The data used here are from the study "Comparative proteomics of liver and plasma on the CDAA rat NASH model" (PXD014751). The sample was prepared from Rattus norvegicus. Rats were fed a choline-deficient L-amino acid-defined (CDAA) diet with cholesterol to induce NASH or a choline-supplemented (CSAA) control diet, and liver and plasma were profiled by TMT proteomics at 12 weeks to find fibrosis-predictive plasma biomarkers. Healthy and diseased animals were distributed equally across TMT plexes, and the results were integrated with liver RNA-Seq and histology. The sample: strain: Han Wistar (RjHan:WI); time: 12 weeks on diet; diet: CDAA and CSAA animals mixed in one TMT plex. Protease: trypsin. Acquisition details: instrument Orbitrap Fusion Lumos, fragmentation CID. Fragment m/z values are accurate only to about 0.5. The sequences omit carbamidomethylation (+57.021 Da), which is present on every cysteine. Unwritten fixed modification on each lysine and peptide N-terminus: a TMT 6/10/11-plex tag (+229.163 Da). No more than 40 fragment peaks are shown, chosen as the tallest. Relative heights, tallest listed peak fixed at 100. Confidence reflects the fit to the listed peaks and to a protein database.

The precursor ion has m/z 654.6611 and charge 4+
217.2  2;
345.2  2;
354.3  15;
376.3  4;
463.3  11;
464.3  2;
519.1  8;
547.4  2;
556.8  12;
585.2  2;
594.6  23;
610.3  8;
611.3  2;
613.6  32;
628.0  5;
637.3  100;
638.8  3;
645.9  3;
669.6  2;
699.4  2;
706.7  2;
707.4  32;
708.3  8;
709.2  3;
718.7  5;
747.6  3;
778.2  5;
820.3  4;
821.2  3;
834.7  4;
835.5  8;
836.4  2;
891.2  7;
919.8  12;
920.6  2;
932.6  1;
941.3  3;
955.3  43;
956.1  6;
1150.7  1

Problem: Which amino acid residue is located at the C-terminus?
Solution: That is lysine (K).

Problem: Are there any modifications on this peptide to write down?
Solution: No modifications to list.

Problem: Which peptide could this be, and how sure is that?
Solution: SSKPKPIEIIGAPFSK
Confidence in the match: 99%

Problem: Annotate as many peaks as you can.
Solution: [(637.3, "b12^3"), (955.3, "b12^2"), (613.6, "b11^3"), (707.4, "y4"), (594.6, "b10^3"), (354.3, "y4^2"), (556.8, "b9^3"), (919.8, "b11^2"), (463.3, "y2"), (519.1, "b8^3"), (835.5, "y6"), (708.3, "y4 M+1"), (610.3, "y3"), (891.2, "b10^2"), (778.2, "b8^2"), (834.7, "b9^2"), (836.4, "y6 M+1"), (464.3, "y2 M+1"), (611.3, "y3 M+1")]